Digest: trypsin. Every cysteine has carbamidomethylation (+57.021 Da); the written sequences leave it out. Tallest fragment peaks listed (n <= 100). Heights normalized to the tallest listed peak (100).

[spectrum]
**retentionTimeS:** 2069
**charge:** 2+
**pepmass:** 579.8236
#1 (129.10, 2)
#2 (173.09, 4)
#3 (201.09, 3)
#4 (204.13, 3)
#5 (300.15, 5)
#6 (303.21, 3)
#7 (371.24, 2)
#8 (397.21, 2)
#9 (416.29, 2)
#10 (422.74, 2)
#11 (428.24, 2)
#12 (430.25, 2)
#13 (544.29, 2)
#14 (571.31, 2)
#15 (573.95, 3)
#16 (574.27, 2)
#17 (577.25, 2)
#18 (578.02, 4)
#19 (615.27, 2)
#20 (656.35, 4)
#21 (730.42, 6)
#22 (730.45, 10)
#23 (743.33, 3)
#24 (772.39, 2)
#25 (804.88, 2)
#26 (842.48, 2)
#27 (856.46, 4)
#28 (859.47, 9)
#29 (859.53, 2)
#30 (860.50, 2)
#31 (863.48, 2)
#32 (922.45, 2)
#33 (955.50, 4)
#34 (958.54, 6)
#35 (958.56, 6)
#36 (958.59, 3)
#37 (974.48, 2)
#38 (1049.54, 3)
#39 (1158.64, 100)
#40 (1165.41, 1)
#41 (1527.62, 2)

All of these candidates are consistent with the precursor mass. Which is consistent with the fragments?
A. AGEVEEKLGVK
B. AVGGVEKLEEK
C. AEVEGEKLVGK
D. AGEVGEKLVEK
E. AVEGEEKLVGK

Candidate C: AEVEGEKLVGK.

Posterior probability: 0.99
Explained peaks: y1-H2O 129.10, b2 201.09, b3 300.15, y3 303.21, y4 416.29, y8^2+ 430.25, parent-NH3^2+ 571.31, b6 615.27, y7 730.45, b8 856.46, y8 859.47, b9 955.50, y9 958.56, parent 1158.64